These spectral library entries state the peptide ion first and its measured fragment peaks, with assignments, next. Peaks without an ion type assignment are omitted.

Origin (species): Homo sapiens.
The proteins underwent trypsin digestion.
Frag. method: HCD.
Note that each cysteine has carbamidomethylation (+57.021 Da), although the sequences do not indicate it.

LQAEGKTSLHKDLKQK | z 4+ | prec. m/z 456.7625
110.072 = 113 (immonium H)
129.103 = 553 (y1-H2O)
130.087 = 46 (y1-NH3)
147.113 = 127 (y1)
225.124 = 159 (b2-NH3)
242.150 = 306 (b2)
257.161 = 40 (y2-H2O)
258.145 = 110 (y2-NH3)
258.678 = 108 (y4^2)
275.173 = 44 (y2)
371.730 = 26 (y6-NH3^2)
380.242 = 48 (y6^2)
403.273 = 30 (y3)
448.763 = 125 (y7^2)
452.510 = 43 (parent-NH3^4)
461.606 = 183 (y12^3)
504.621 = 31 (y13^3)
504.960 = 32 (y13^3+i)
516.351 = 108 (y4)
528.304 = 937 (y14^3)
528.637 = 1000 (y14^3+i)
548.825 = 52 (y9^2)
570.992 = 148 (y15^3)
571.326 = 231 (y15^3+i)
590.843 = 34 (y10-NH3^2)
599.355 = 251 (y10^2)
613.365 = 34 (y5-H2O)
631.380 = 216 (y5)
682.903 = 37 (y12-H2O^2)
683.395 = 29 (y12-NH3^2)
691.910 = 389 (y12^2)
710.387 = 127 (b7-H2O)
747.925 = 51 (y13-NH3^2)
756.429 = 81 (y13^2)
756.930 = 89 (y13^2+i)
759.470 = 135 (y6)
Assignment confidence: near certain

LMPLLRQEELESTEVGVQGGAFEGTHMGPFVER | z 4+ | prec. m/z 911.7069
101.071 = 99 (immonium Q)
102.055 = 42 (immonium E)
120.081 = 303 (immonium F)
175.119 = 121 (y1)
183.149 = 43 (internal PL-CO)
201.124 = 51 (internal EV-CO)
211.144 = 47 (internal PL)
217.136 = 405 (a2)
229.117 = 52 (internal EV)
231.097 = 44 (internal TE)
245.132 = 186 (b2)
304.162 = 46 (y2)
630.290 = 49 (y11^2)
676.865 = 119 (b11^2)
704.360 = 324 (y6)
720.378 = 47 (b12^2)
762.389 = 45 (b13-NH3^2)
767.857 = 175 (y14^2)
796.367 = 608 (y15^2)
826.422 = 153 (b14-H2O^2)
835.415 = 208 (y7)
851.399 = 71 (y16-H2O^2)
851.888 = 220 (y16-NH3^2)
860.395 = 387 (y16^2)
888.414 = 49 (y25^3)
907.437 = 43 (parent-NH3^4)
909.941 = 201 (y17^2)
938.444 = 1000 (y18^2)
972.463 = 95 (y8)
987.974 = 347 (y19^2)
1052.495 = 156 (y20^2)
1110.577 = 90 (b9)
1130.542 = 111 (y10)
1133.901 = 221 (y31^3)
1146.522 = 84 (y22^2)
1223.662 = 71 (b10)
1352.712 = 83 (b11)
1406.646 = 46 (y12)
Assignment confidence: near certain

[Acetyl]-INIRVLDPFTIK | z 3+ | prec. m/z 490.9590
120.080 = 102 (immonium F)
128.106 = 1000 (a1)
129.102 = 112 (y1-H2O)
130.086 = 123 (y1-NH3)
147.112 = 257 (y1)
187.143 = 32 (internal TI-CO)
197.127 = 12 (internal TI-H2O)
213.086 = 14 (internal DP)
215.138 = 15 (internal TI)
217.133 = 32 (internal PF-CO)
242.148 = 17 (a2)
245.126 = 24 (internal PF)
252.133 = 13 (b2-H2O)
260.195 = 106 (y2)
261.653 = 14 (b4-NH3^2)
270.143 = 67 (b2)
270.167 = 40 (b4^2)
303.185 = 100 (y5^2)
319.700 = 26 (b5^2)
328.162 = 61 (internal PFT-H2O)
346.174 = 83 (internal PFT)
360.698 = 15 (y6^2)
361.243 = 97 (y3)
384.232 = 16 (internal NIR)
425.239 = 12 (b7-NH3^2)
433.755 = 100 (b7^2)
459.258 = 15 (internal PFTI)
461.201 = 13 (internal DPFT)
482.282 = 41 (b8^2)
484.286 = 31 (internal RVLD)
485.283 = 17 (parent-NH3^3)
508.310 = 51 (y4)
522.300 = 14 (b4-NH3)
539.329 = 28 (b4)
544.825 = 52 (y9^2)
587.353 = 18 (y5-H2O)
592.359 = 12 (y10-H2O^2)
601.365 = 164 (y10^2)
605.363 = 320 (y5)
610.398 = 28 (a5)
621.367 = 34 (b5-NH3)
638.396 = 47 (b5)
649.381 = 23 (y11-H2O^2)
649.880 = 43 (y11-NH3^2)
658.387 = 453 (y11^2)
720.388 = 59 (y6)
734.455 = 12 (b6-NH3)
751.479 = 24 (b6)
833.477 = 18 (y7)
866.505 = 208 (b7)
963.558 = 28 (b8)
1110.635 = 27 (b9)
1211.673 = 16 (b10)
Assignment confidence: near certain